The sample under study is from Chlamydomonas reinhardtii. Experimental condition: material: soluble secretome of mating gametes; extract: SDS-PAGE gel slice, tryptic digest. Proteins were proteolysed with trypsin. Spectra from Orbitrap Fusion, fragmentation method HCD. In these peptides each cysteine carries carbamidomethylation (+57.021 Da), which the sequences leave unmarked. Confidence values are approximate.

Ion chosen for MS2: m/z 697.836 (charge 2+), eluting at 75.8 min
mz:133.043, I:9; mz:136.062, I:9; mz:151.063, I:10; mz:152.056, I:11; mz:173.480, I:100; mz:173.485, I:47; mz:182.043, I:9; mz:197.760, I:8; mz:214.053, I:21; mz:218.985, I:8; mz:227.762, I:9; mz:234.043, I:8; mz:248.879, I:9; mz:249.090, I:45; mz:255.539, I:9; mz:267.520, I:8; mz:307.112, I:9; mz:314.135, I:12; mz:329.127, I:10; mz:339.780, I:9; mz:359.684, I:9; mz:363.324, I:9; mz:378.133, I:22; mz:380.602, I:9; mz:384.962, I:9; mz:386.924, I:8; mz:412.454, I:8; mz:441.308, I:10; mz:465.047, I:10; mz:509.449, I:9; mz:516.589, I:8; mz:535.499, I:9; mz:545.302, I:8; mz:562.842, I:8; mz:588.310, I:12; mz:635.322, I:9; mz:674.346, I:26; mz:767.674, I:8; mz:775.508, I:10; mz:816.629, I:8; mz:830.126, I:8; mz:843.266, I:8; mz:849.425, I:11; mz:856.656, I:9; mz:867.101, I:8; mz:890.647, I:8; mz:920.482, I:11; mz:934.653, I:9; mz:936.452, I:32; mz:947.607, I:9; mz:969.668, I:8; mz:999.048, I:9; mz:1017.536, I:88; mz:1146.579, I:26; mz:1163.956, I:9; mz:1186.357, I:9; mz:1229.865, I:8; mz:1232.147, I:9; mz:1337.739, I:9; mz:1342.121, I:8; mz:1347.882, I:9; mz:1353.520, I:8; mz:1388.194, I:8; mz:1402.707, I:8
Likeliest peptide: TM(ox)EPFVEELQR (prob. 0.99)
Monoisotopic mass: 1393.6548 Da
Bonds covered: 5 of 10
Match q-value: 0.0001
Protein's organism: Chlamydomonas reinhardtii
Neutral mass: 1393.657 Da
Fragment matches: 545.302 is y4, 674.346 is y5, 920.482 is y7, 1017.536 is y8, 1146.579 is y9, 249.090 is b2, 378.133 is b3, 314.135 is b3-CH4SO